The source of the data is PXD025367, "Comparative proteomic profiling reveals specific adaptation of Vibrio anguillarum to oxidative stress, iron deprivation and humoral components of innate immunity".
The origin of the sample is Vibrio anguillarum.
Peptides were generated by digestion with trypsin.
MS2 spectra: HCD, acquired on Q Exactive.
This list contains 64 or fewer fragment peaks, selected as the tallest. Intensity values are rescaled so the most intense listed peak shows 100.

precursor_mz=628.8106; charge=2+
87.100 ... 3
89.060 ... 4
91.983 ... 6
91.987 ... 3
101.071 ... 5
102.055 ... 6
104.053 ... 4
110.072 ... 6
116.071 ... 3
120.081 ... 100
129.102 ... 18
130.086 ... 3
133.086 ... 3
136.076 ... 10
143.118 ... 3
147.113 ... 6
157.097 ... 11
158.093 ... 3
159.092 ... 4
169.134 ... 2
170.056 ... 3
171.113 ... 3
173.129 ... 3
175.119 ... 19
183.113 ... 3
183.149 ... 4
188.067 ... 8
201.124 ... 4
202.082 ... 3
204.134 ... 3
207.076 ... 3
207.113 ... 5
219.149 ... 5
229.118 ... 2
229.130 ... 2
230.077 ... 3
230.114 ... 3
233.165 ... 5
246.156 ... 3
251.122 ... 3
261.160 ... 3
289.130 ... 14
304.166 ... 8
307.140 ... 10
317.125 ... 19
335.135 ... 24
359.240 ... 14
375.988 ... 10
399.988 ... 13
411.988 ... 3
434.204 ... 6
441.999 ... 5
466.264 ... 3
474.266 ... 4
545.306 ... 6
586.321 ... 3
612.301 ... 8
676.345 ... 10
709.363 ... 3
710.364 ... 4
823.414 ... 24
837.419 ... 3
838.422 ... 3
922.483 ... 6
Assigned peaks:
* 175.119 = y1 +R
* 246.156 = y2 +A
* 359.240 = y3 +L
* 474.266 = y4 +D
* 545.306 = y5 +A
* 676.345 = y6 +M
* 823.414 = y7 +F
* 922.483 = y8 +V
* 188.067 = b2 +[Carbamyl]-GS
* 335.135 = b3 +F
* 434.204 = b4 +V
* 158.093 = y1-NH3
* 229.130 = y2-NH3
* 170.056 = b2-H2O
* 317.125 = b3-H2O
* 307.140 = a3
* 201.124 = int(DL-CO)
* 229.118 = int(DL)
* 104.053 = imm M
* 120.081 = imm F
Interpretation: [Carbamyl]-GSFVFMADLAR
Match probability: 0.85
Precursor error: +3.7 ppm; Intensity explained: 55%; Species: Vibrio anguillarum